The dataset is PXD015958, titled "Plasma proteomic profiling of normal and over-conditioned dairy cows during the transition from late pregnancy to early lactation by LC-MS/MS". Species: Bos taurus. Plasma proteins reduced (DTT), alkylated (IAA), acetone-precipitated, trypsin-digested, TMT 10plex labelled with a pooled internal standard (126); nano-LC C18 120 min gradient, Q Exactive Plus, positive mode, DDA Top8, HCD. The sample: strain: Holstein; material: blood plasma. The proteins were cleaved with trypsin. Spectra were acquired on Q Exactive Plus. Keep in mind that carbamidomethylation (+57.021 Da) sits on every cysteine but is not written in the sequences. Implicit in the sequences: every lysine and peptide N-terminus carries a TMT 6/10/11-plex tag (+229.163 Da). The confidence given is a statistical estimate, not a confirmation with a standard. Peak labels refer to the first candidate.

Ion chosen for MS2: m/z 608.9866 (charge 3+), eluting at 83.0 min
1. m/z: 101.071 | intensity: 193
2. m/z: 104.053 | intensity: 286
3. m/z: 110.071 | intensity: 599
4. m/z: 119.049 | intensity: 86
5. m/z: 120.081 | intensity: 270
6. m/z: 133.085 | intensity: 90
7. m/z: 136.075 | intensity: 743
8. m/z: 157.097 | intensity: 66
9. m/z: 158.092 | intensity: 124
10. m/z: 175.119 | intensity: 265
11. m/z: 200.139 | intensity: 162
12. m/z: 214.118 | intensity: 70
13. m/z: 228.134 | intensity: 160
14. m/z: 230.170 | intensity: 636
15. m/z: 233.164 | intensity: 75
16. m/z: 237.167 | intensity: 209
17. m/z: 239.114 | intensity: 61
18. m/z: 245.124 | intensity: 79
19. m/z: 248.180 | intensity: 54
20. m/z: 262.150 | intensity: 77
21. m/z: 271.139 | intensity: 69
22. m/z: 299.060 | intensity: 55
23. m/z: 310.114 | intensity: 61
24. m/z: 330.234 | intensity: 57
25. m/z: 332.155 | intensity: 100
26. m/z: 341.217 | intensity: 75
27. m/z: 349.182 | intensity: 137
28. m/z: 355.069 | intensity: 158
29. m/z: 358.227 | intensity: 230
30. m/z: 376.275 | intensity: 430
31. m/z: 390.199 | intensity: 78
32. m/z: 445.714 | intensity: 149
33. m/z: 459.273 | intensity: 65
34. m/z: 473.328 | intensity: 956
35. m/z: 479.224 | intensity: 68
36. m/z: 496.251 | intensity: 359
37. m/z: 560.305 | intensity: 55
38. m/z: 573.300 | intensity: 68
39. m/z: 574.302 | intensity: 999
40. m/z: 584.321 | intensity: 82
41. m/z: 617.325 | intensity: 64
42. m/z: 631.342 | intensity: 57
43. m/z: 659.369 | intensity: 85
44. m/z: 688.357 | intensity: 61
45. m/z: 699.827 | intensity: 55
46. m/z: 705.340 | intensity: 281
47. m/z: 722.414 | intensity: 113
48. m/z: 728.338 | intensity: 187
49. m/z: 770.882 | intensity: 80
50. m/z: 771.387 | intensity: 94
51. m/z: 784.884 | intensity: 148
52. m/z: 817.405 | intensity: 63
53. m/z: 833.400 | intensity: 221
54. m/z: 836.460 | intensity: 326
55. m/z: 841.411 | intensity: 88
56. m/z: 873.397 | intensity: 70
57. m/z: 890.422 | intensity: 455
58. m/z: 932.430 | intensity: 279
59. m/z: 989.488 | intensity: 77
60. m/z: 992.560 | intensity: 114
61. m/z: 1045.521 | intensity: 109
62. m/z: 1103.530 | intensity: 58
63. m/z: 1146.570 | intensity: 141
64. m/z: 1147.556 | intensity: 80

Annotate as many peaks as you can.
- 175.119: y1 +R
- 262.150: y2 +S
- 349.182: y3 +S
- 496.251: y4 +F
- 722.414: y6 +LL
- 836.460: y7 +N
- 358.227: b1 +Q
- 459.273: b2 +T
- 574.302: b3 +D
- 705.340: b4 +M
- 833.400: b5 +Q
- 890.422: b6 +G
- 989.488: b7 +V
- 1103.530: b8 +N
- 158.092: y1-NH3
- 245.124: y2-NH3
- 332.155: y3-NH3
- 479.224: y4-NH3
- 617.325: y11-H2O^2
- 873.397: b6-NH3
- 330.234: a1
- 157.097: internal-GV
- 200.139: internal-NL-CO
- 214.118: internal-VN
- 228.134: internal-NL
- 271.139: internal-GVN
- 341.217: internal-NLL
- 101.071: imm. Q
- 104.053: imm. M
- 120.081: imm. F
- 230.170: cleaved tag

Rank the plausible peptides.
QTDMQGVNLLFSSR - near certain

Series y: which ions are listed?
y1, y2, y3, y4, y6 and y7.